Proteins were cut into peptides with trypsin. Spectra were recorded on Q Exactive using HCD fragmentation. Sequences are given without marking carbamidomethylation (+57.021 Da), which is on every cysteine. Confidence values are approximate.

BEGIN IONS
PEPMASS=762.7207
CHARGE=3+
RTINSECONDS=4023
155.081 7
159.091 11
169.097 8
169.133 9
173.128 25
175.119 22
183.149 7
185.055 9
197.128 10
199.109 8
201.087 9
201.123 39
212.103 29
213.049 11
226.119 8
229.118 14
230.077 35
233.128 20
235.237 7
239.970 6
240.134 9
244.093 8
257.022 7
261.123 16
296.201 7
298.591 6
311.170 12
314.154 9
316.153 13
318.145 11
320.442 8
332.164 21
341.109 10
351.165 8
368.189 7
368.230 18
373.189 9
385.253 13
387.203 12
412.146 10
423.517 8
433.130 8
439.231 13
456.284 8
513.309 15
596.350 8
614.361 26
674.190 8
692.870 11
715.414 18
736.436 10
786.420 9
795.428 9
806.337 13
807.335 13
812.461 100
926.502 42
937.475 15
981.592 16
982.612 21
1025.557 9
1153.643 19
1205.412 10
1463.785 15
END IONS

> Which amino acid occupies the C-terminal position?
R, that is, arginine.

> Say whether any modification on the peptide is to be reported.
No modifications to list.

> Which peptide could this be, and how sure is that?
{"DNYGPYLPNVGAVNPTTGAPIR": "almost certain"}

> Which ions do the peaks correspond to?
155.081 -> int GP | 169.097 -> int AP | 175.119 -> y1 | 199.109 -> int PT | 212.103 -> int PN | 213.049 -> b2-17 | 226.119 -> int GAP | 230.077 -> b2 | 233.128 -> int PY-28 | 261.123 -> int PY | 311.170 -> int PNV | 318.145 -> int YGP | 368.189 -> int PNVG | 368.230 -> y3-17 | 385.253 -> y3 | 433.130 -> b4-17 | 439.231 -> int PNVGA | 456.284 -> y4 | 513.309 -> y5 | 596.350 -> y6-18 | 614.361 -> y6 | 715.414 -> y7 | 795.428 -> y8-17 | 806.337 -> b7-17 | 812.461 -> y8 | 926.502 -> y9 | 1025.557 -> y10 | 1153.643 -> y12 | 1463.785 -> y15

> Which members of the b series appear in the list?
b2.

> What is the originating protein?
Ornithine aminotransferase (MMYC01_204308, A0A175W6C1), residues 182 to 203.

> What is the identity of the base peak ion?
Ion y8 is the peak at m/z 812.461: the last 8 residues (PTTGAPIR), charge 1+.

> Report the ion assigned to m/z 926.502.
For m/z 926.502, the assignment is y9: the last 9 residues (NPTTGAPIR), charge 1+.